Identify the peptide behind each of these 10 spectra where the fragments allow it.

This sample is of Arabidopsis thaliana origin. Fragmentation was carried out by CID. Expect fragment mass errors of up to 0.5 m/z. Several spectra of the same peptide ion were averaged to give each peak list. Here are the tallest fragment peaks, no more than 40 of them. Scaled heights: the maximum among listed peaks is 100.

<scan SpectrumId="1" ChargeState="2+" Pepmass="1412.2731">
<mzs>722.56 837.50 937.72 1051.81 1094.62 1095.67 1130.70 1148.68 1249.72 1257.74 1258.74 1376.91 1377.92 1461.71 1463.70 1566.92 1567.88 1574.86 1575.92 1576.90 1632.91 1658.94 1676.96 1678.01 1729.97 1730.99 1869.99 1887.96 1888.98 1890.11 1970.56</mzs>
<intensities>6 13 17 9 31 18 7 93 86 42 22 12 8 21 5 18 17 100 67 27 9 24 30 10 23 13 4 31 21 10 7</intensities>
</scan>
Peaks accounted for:
722.56,y4
1051.81,y7 +DLT
1148.68,y8 +P
1249.72,y9 +T
1566.92,y12 +FGI
1729.97,y13 +Y
837.50,b6
1094.62,b8 +QE
1257.74,b9 +Y
1461.71,b11 +FG
1574.86,b12 +I
1887.96,b15 +TPD
1130.70,y8-H2O
1658.94,b13-NH3
1869.99,b15-H2O
1095.67,b8 13C
1258.74,b9 13C
1567.88,y12 13C
1575.92,b12 13C
1730.99,y13 13C
1888.98,b15 13C
Peptide call: (itraq8)-LAYGGAQEYFGITPDLTTLGK(itraq8), highly likely
Modified residues: an iTRAQ 8-plex tag on the N-terminus and an iTRAQ 8-plex tag on K21
Molecular formula: C116[13C]14H203N29[15N]2O38
Monoisotopic mass: 2822.5316 Da
Bond coverage: 9 of 20

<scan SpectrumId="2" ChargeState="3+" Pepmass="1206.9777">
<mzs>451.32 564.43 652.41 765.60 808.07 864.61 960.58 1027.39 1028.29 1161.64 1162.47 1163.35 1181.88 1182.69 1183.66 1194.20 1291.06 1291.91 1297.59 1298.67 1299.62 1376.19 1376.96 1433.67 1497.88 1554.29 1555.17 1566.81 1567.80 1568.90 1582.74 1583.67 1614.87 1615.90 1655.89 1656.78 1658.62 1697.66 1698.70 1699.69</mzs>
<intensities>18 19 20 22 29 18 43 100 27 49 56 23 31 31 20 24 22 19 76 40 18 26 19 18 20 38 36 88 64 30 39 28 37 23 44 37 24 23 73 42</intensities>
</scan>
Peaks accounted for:
451.32,y1 +K(itraq8)
564.43,y2 +I
960.58,y6
1614.87,y12
808.07,y12(2+)
1027.39,y16(2+)
1161.64,y19(2+) +GLV
652.41,b3 +(itraq8)-YAI
765.60,b4 +I
1182.69,b7 +C(cam)QE
1297.59,b8 +N(deam)
1566.81,b11 +GLV
1183.66,b7 13C
1298.67,b8 13C
1567.80,b11 13C
1615.90,y12 13C
Peptide call: (itraq8)-YAIIC(cam)QEN(deam)GLVPIVEPEVLTDGSHDIK(itraq8), more likely than not / (itraq8)-YAIIC(cam)Q(deam)ENGLVPIVEPEVLTDGSHDIK(itraq8), less likely
The site of the modification is ambiguous.
Species: Arabidopsis thaliana

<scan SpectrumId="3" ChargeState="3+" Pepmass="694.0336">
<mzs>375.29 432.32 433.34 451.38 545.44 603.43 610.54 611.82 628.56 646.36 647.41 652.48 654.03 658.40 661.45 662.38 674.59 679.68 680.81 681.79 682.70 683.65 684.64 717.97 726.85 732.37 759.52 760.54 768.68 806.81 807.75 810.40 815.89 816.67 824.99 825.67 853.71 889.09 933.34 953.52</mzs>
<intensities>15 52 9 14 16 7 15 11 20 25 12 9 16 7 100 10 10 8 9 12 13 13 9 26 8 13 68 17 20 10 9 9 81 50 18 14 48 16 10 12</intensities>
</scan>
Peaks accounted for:
375.29,y3 +AER
432.32,y4 +G
545.44,y5 +I
646.36,y6 +T
759.52,y7 +I
628.56,y12(2+)
611.82,b8(2+)
661.45,b9(2+) +V
717.97,b10(2+) +I
768.68,b11(2+) +T
824.99,b12(2+) +I
853.71,b13(2+) +G
889.09,b14(2+) +A
953.52,b15(2+) +E
652.48,b9-H2O(2+)
815.89,b12-H2O(2+)
433.34,y4 13C
647.41,y6 13C
760.54,y7 13C
Peptide call: (itraq8)-N(deam)YELPDGQVITIGAER, highly likely
Modified residues: an iTRAQ 8-plex tag on the N-terminus and deamidation on N1
Molecular formula: C84[13C]7H146N23[15N]O31
Monoisotopic mass: 2079.0791 Da
Bond coverage: 9 of 15

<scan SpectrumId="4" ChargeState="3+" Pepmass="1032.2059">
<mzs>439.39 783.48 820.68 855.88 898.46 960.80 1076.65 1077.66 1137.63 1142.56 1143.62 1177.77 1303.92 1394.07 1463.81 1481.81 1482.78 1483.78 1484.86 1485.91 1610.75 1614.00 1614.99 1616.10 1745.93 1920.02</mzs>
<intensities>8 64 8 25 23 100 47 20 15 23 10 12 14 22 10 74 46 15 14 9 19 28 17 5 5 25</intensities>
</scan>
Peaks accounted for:
783.48,y7
898.46,y8 +D
1142.56,y10 +ML
1481.81,y13 +PEI
1610.75,y14 +E
1920.02,y17 +PIV
960.80,y17(2+)
1303.92,y24(2+)
1076.65,b8
1614.00,b13
1463.81,y13-H2O
855.88,y15(2+) or b14(2+)
1077.66,b8 13C
1143.62,y10 13C
1482.78,y13 13C
1614.99,b13 13C
Peptide call: (itraq8)-AISQDSGLVPIVEPEIMLDGEHGIDR, highly likely
Modified residues: an iTRAQ 8-plex tag on the N-terminus
Molecular formula: C127[13C]7H220N35[15N]O45S
Monoisotopic mass: 3093.5959 Da
Bond coverage: 8 of 25
Species: Arabidopsis thaliana

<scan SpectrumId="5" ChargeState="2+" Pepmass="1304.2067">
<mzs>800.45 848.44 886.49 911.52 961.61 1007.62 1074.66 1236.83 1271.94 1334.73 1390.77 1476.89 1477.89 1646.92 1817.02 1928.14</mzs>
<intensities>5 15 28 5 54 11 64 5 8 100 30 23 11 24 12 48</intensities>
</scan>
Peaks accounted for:
1007.62,y7
1476.89,y12
1646.92,y14 +LG
1817.02,y16 +GI
848.44,b5
961.61,b6 +I
1074.66,b7 +L
1390.77,b11
1928.14,y17-NH3
1477.89,y12 13C
Peptide call: (itraq8)-GWDQGILGSDGIPPMLTGGK(itraq8), highly likely
Modified residues: an iTRAQ 8-plex tag on the N-terminus and an iTRAQ 8-plex tag on K20
Molecular formula: C102[13C]14H187N29[15N]2O34S
Monoisotopic mass: 2606.3988 Da
Bond coverage: 7 of 19
Species: Arabidopsis thaliana

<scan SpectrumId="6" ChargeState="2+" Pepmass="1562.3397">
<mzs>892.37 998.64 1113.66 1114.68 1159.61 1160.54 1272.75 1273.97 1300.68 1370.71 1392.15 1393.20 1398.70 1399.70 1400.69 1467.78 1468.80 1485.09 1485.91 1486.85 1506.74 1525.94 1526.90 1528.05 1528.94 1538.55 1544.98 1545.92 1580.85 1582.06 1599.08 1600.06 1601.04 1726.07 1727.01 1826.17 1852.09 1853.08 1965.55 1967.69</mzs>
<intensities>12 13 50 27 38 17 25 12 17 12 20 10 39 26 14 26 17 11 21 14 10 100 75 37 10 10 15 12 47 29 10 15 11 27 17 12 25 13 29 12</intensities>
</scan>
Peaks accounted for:
1159.61,y11
1272.75,y12 +L
1525.94,y15 +PGV
1726.07,y17 +SL
998.64,b6
1113.66,b7 +D
1398.70,b9 +WV
1485.91,b10 +S
1599.08,b11 +L
1852.09,b14 +PGV
1485.09,b25(2+)
1467.78,b10-H2O
1580.85,b11-H2O
1114.68,b7 13C
1160.54,y11 13C
1399.70,b9 13C
1486.85,b10 13C
1526.90,y15 13C
1727.01,y17 13C
1853.08,b14 13C
Peptide call: (itraq8)-GIFFTQDWVSLPGVLPVASGGIHVWH, highly likely
Modified residues: an iTRAQ 8-plex tag on the N-terminus
Molecular formula: C143[13C]7H219N36[15N]O36
Monoisotopic mass: 3122.6649 Da
Bond coverage: 8 of 25
Species: Arabidopsis thaliana

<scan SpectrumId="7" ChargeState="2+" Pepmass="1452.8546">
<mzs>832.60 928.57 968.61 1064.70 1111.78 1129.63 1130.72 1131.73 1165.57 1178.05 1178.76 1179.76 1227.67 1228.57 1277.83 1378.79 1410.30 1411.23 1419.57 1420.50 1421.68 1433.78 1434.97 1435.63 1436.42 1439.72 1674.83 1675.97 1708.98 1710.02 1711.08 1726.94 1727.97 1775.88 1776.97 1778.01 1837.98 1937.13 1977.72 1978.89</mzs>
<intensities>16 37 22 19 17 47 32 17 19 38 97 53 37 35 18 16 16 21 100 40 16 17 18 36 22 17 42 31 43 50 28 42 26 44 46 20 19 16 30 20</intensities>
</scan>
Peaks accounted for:
968.61,y6
1178.76,y8 +PI
1277.83,y9 +V
1378.79,y10 +T
1775.88,y14
928.57,b6
1129.63,b8 +SN
1439.72,b11 +PVN
1726.94,b14 +STV
1937.13,b16 +PI
1064.70,y7-NH3
1111.78,b8-H2O
1708.98,b14-H2O
1130.72,b8 13C
1179.76,y8 13C
1727.97,b14 13C
1776.97,y14 13C
Peptide call: (itraq8)-AIVNIISNPVNSTVPIAAEVFK(itraq8), about even / (itraq8)-AIVNLISNPVNSTVPIAAEVFK(itraq8), about even
The sequence fits with Ile and with Leu.

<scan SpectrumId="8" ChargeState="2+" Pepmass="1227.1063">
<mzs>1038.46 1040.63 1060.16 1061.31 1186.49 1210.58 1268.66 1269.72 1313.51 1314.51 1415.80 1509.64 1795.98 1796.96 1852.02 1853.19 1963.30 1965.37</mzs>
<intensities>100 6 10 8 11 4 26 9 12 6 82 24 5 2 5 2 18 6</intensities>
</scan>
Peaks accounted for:
1038.46,y9
1313.51,y12 +GAF
1509.64,y14 +PV
1268.66,b9
1415.80,b10 +F
1852.02,b15
1269.72,b9 13C
1314.51,y12 13C
1853.19,b15 13C
Peptide call: (itraq8)-WPLGWPVGAFPGPQGPYYC(cam), highly likely
Modified residues: an iTRAQ 8-plex tag on the N-terminus and carbamidomethylation on C19
Molecular formula: C113[13C]7H161N26[15N]O27S
Monoisotopic mass: 2452.1981 Da
Bond coverage: 5 of 18
Species: Arabidopsis thaliana

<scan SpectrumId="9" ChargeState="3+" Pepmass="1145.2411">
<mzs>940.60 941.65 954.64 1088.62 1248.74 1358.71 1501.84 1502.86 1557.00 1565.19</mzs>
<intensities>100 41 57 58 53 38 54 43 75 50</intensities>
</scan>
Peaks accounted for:
940.60,y5
954.64,b7
1501.84,b13
941.65,y5 13C
1502.86,b13 13C
Peptide call: (itraq8)-HTGAGILSMANSGPNTNGSQFFIC(cam)TDK(itraq8), about even

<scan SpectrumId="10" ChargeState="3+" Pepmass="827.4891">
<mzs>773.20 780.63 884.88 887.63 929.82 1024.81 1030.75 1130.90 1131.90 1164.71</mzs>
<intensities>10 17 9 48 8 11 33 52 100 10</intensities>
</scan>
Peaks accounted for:
1030.75,y3 +FK(itraq8)K(itraq8)
887.63,b6
Peptide call: (itraq8)-APVSLDFETSVFK(itraq8)K(itraq8), about even